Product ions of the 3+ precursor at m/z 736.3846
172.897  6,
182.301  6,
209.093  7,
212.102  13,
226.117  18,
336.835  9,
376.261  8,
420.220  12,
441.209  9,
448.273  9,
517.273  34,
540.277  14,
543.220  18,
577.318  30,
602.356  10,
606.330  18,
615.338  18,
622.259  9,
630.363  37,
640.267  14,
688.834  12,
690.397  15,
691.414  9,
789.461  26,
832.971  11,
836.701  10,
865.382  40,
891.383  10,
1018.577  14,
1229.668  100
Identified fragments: 448.273 = y4, 577.318 = y5 +E, 690.397 = y6 +I, 789.461 = y7 +V, 1018.577 = y9 +TQ, 1229.668 = y11 +PN, 615.338 = y11^2+, 832.971 = y15^2+, 543.220 = b5, 640.267 = b6 +P, 865.382 = b8 +PQ, 606.330 = y11-H2O^2+, 622.259 = b6-H2O, 212.102 = internal-PN, 226.117 = internal-PQ, 420.220 = internal-PPPQ, 441.209 = internal-PNTQ, 517.273 = internal-PPPPQ, 540.277 = internal-PNTQV
Rank 1: TSC[Carbamidomethyl]PPPPQIPNTQVIETTVK [strong, 90%]
Modifications: carbamidomethylation on C3 | Molecular formula: C96H159N25O32S | Calculated monoisotopic mass: 2206.1304 Da | Precursor error: +0.7 ppm | Matched intensity: 77% | Species: Mus musculus | Residues whose order the peaks leave open: T1-P5, P7-Q8, P10-N11, T12-Q13, T17-K20

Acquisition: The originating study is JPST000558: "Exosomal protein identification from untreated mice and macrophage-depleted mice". Biological source: Mus musculus. Experimental condition: material: plasma-derived exosomes; treatment: macrophage depletion. Digestion: trypsin. Data acquired on Q Exactive.